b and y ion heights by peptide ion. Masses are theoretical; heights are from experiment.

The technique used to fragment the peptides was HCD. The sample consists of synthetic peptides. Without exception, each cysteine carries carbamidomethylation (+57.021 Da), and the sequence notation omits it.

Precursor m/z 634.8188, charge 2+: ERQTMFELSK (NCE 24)
147.11;43%(y1+) 234.14;76%(y2+)
286.15;5%(b2+) 347.23;43%(y3+)
397.19;5%(b6++) 461.71;15%(b7++)
476.27;6%(y4+) 518.25;5%(b8++)
561.77;14%(b9++) 570.30;100%(y9++)
623.34;13%(y5+) 646.30;15%(b5+)
754.38;4%(y6+) 793.37;26%(b6+)
855.43;4%(y7+) 922.41;86%(b7+)
983.49;11%(y8+) 1035.49;79%(b8+)
1122.52;54%(b9+)

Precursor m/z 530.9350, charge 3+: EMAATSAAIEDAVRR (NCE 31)
175.12;8%(y1+) 251.17;3%(y4++)
261.09;5%(b2+) 308.68;2%(y5++)
332.13;2%(b3+) 373.20;2%(y6++)
429.74;3%(y7++) 465.26;10%(y8++)
500.78;16%(y9++) 501.33;3%(y4+)
544.30;50%(y10++) 594.82;93%(y11++)
616.35;2%(y5+) 630.34;56%(y12++)
665.86;100%(y13++) 731.38;5%(y14++)

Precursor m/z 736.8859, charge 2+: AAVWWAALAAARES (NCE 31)
143.08;9%(b2+) 242.15;24%(b3+)
391.19;9%(y3+) 428.23;23%(b4+)
462.23;13%(y4+) 533.27;30%(y5+)
604.30;47%(y6+) 614.31;11%(b5+)
685.35;9%(b6+) 717.39;35%(y7+)
756.38;6%(b7+) 788.43;67%(y8+)
859.46;100%(y9+) 869.47;4%(b8+)
940.50;3%(b9+) 1045.54;81%(y10+)
1231.62;27%(y11+) 1238.68;2%(b12+)
1330.69;3%(y12+)